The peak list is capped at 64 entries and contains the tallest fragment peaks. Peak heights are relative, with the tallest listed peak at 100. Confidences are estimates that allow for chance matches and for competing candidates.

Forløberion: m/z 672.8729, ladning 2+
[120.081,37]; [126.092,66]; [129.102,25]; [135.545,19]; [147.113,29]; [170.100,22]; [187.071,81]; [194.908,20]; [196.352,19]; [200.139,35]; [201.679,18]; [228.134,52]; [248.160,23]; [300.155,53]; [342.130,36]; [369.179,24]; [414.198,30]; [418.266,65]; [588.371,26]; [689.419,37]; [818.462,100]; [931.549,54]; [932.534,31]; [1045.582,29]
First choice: DALNIETAVK(+42.01)TK (confidence 0.99)
Formula: C58H101N15O21
Theoretical neutral mass: 1343.7296 Da
Precursor error: +1.2 ppm
Matched intensity: 76%
Protein: Annexin A2 (Anxa2, P07356)
Protein positions: 38-49
Measured neutral mass: 1343.731 Da
Residues the ladder does not order: D1-A2, A8-V9
Peaks accounted for: 126.09: Imm-K(ac)-NH3; 129.10: y1-H2O+; 147.11: y1+; 187.07: b2+; 200.14: internal LN-CO; 228.13: internal LN; 248.16: y2+; 300.16: b3+; 414.20: b4+; 418.27: y3+; 588.37: y5+; 689.42: y6+; 818.46: y7+; 931.55: y8+; 1045.58: y9+

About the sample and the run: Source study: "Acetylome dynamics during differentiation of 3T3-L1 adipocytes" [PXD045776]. Derived from Mus musculus. Sample conditions: strain: 3T3-L1; material: differentiating adipocyte cells; extract: acetyl-lysine peptide immunoaffinity enrichment. Protease for the digest: trypsin. Spectrometer: Q Exactive HF.